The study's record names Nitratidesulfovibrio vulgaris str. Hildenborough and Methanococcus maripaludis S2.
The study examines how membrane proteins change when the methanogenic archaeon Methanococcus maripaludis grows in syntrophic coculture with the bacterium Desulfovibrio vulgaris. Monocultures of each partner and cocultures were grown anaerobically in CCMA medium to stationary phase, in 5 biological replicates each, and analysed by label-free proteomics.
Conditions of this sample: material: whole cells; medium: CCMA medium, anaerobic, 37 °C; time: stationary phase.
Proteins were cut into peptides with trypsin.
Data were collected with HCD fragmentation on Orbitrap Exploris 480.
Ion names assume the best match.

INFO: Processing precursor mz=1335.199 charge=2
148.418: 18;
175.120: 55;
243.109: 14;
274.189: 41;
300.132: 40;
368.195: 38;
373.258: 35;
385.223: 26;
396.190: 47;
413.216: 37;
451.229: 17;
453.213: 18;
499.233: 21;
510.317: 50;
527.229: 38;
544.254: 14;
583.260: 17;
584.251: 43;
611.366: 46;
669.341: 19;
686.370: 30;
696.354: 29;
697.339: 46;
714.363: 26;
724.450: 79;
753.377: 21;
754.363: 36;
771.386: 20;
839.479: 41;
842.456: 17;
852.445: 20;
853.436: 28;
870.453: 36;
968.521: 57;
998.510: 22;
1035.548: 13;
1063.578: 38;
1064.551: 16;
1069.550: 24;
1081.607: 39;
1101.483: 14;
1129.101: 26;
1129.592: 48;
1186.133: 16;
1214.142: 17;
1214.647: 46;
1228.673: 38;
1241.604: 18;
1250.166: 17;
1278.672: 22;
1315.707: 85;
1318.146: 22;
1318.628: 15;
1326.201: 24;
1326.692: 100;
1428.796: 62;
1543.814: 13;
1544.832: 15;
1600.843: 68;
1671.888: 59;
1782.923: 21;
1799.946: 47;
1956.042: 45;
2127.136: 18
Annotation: y1+ at 175.120, b3+ at 243.109, y2+ at 274.189, b4+ at 300.132, y3+ at 373.258, a5+ at 385.223, b5-NH3+ at 396.190, b5+ at 413.216, y4+ at 510.317, b6-NH3+ at 527.229, b6+ at 544.254, b7-NH3+ at 584.251, y5+ at 611.366, a8+ at 686.370, b8-H2O+ at 696.354, b8-NH3+ at 697.339, b8+ at 714.363, y6+ at 724.450, b9-H2O+ at 753.377, b9-NH3+ at 754.363, b9+ at 771.386, y7+ at 839.479, a10+ at 842.456, b10-H2O+ at 852.445, b10-NH3+ at 853.436, b10+ at 870.453, y8+ at 968.521, b11+ at 998.510, y20++ at 1063.578, b12+ at 1069.550, y9+ at 1081.607, y21++ at 1129.101, y23++ at 1214.142, y23++ iso1 at 1214.647, y10+ at 1228.673, b14+ at 1241.604, y11+ at 1315.707, parent-H2O++ at 1326.201, parent-NH3++ at 1326.692, y12+ at 1428.796, y13+ at 1543.814, y14+ at 1600.843, y15+ at 1671.888, y16-NH3+ at 1782.923, y16+ at 1799.946, y18+ at 1956.042
ID: NGAGLMGLGVQAGDISFIEDLTHVVR
Probability: 98%
PTMs: none
Molecular formula: C116H189N33O37S
Calculated monoisotopic mass: 2668.3643 Da
Protein: Porin (DVU_0273, Q72FE1)
Position in protein: 388-413
Species: Nitratidesulfovibrio vulgaris
Neutral mass: 2668.383 Da